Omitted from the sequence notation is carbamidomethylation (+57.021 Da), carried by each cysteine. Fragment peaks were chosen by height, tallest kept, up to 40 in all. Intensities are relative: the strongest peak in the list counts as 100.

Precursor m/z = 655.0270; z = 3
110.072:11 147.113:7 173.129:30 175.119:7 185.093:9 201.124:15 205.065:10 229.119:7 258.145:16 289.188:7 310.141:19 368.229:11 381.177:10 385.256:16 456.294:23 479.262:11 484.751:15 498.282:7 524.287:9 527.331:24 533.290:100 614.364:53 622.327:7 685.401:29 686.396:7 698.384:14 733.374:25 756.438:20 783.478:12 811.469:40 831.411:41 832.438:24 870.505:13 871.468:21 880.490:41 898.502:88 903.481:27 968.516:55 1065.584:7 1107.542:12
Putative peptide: LGAQKEAISPPDAASAAPLR
Posterior probability: 0.99
Modifications: none
Calculated monoisotopic mass: 1962.0534 Da
Explained intensity: 69%
Organism: Homo sapiens
Residues whose order the peaks leave open: L1-A7, P18-L19
Annotation: y1+ (175.119), int. SP (185.093), int. PPD (310.141), y3-NH3+ (368.229), int. PPDA (381.177), y3+ (385.256), y4+ (456.294), b10++ (498.282), y11-H2O++ (524.287), y5+ (527.331), y11++ (533.290), y6+ (614.364), y7+ (685.401), b7+ (698.384), y8+ (756.438), a8+ (783.478), b8+ (811.469), a9+ (870.505), y9+ (871.468), b9-H2O+ (880.490), b9+ (898.502), y10+ (968.516)
Likely co-fragmented peptide: SLGM[+15.9949]AVEDTVAAK, 2+, precursor 654.33. Ions: y1+ (147.113), b2+ (201.124), b3+ (258.145), y3+ (289.188), y7+ (733.374), y8+ (832.438), y9+ (903.481), y11+ (1107.542)

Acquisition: The biological material was derived from Homo sapiens. Fragmentation used: HCD.